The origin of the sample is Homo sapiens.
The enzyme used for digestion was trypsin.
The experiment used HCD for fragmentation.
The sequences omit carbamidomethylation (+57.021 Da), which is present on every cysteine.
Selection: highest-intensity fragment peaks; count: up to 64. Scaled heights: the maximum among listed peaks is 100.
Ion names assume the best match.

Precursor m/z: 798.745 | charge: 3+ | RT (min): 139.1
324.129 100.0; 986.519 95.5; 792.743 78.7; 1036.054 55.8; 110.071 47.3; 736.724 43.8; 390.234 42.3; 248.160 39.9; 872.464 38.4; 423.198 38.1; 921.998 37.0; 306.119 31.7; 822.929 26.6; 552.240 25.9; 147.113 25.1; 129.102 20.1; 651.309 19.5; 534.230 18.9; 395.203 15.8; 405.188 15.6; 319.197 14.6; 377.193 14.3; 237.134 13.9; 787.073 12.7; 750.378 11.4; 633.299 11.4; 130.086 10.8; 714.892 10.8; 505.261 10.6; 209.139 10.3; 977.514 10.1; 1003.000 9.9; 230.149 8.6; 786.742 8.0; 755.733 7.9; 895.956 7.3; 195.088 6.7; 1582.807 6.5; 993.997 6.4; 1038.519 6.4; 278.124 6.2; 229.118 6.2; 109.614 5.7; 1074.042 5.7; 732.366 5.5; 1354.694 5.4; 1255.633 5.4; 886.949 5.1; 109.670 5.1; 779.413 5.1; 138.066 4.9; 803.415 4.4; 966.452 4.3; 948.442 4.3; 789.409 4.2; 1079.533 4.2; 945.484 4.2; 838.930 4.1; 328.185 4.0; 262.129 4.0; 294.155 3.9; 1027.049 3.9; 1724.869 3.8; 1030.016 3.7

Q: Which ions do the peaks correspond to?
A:
- 147.11: y1
- 248.16: y2
- 319.20: y3
- 390.23: y4
- 505.26: y5
- 789.41: y8
- 714.89: y13++
- 779.41: y14++
- 822.93: y15++
- 872.46: y16++
- 922.00: y17++
- 986.52: y18++
- 1036.05: y19++
- 736.72: y20+++
- 755.73: y21+++
- 324.13: b3
- 423.20: b4
- 552.24: b5
- 651.31: b6
- 750.38: b7
- 966.45: b9
- 1079.53: b10
- 803.42: b14++
- 838.93: b15++
- 895.96: b16++
- 945.48: b17++
- 1003.00: b18++
- 1038.52: b19++
- 1074.04: b20++
- 129.10: y1-H2O
- 130.09: y1-NH3
- 230.15: y2-H2O
- 294.16: y6-NH3++
- 977.51: y18-H2O++
- 1027.05: y19-H2O++
- 306.12: b3-H2O
- 405.19: b4-H2O
- 534.23: b5-H2O
- 633.30: b6-H2O
- 732.37: b7-H2O
- 948.44: b9-H2O
- 886.95: b16-H2O++
- 994.00: b18-H2O++
- 395.20: a4
- 792.74: precursor-H2O+++
- 195.09: int(GH)
- 209.14: int(HV-CO)
- 229.12: int(VE)
- 237.13: int(HV)
- 328.19: int(VEV)
- 110.07: imm H

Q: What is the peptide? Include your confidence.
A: EGHVEVVSELLQREANVDAATK (prob. 0.99)